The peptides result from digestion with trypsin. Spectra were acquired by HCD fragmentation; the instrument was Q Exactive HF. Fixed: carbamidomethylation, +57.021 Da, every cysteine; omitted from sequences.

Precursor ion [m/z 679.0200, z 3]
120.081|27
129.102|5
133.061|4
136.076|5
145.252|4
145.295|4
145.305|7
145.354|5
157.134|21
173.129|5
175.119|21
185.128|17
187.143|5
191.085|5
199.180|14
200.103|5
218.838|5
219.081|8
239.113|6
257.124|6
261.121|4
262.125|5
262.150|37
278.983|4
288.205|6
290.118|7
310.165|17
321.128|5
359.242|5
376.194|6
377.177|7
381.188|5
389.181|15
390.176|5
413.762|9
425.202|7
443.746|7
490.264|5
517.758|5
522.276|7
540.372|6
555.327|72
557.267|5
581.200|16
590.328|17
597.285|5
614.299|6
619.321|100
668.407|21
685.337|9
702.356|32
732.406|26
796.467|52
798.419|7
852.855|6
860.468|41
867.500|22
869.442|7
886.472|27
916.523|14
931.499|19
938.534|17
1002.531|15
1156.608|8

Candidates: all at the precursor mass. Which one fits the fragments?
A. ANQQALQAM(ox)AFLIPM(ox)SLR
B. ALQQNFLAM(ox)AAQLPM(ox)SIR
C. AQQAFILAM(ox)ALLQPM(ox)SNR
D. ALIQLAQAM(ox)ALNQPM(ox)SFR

B, that is, ALQQNFLAM(ox)AAQLPM(ox)SIR. Matches among the b and y ions: 6 for A, 12 for B, 3 for C and 2 for D.

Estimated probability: 99%
Annotation:
* 120.08 = imm. F
* 157.13 = a2
* 175.12 = y1
* 185.13 = b2
* 191.09 = int. AM(ox)-CO
* 200.10 = int. AQ
* 219.08 = int. AM(ox)
* 257.12 = int. QQ
* 288.21 = y2
* 290.12 = int. AM(ox)A
* 310.17 = y5^2
* 390.18 = int. QNF
* 522.28 = y4
* 555.33 = y5-CH4SO
* 619.32 = y5
* 668.41 = y6-CH4SO
* 685.34 = b6-NH3
* 702.36 = b6
* 732.41 = y6
* 796.47 = y7-CH4SO
* 798.42 = b7-NH3
* 860.47 = y7
* 867.50 = y8-CH4SO
* 869.44 = b8-NH3
* 886.47 = b8
* 931.50 = y8
* 1002.53 = y9
* 1156.61 = y11-CH4SO